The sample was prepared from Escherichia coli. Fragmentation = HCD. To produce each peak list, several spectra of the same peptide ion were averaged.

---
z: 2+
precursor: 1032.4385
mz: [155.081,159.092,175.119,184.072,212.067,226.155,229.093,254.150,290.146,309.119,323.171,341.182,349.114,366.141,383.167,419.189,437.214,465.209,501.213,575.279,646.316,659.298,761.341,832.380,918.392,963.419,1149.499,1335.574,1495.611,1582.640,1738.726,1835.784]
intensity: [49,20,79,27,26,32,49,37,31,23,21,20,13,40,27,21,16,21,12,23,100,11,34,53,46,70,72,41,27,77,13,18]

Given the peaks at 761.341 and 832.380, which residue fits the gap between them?
Measured gap 71.039 versus residue mass 71.037: a match to alanine (A).

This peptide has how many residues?
It contains 18 residues.

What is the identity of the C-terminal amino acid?
It is arginine (R).

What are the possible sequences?
NNPGVSC[+57.0215]WWMADAGVEDR (0.99)

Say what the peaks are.
646.316: y6, 175.119: y1, 1582.640: y13, 1149.499: y10, 963.419: y9, 832.380: y8, 229.093: b2, 155.081: internal PG, 918.392: y16 2+, 1335.574: y11, 366.141: b4-NH3, 254.150: internal PGV, 761.341: y7, 290.146: y2, 1495.611: y12, 383.167: b4, 212.067: b2-NH3, 575.279: y5, 309.119: b3-NH3, 419.189: y3, 465.209: b5-NH3, 159.092: Imm-W, 341.182: internal PGVS, 1835.784: y16, 1738.726: y15, 501.213: internal PGVSC[+57.0215]

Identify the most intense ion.
m/z 646.316 is due to y6, that is, the last 6 residues (AGVEDR), charge 1+.

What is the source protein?
PanD regulatory factor (panZ, P37613), residues 88 to 105.

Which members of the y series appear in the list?
y1, y2, y3, y5, y6, y7, y8, y9, y10, y11, y12, y13, y15 and y16.

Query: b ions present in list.
b2 and b4.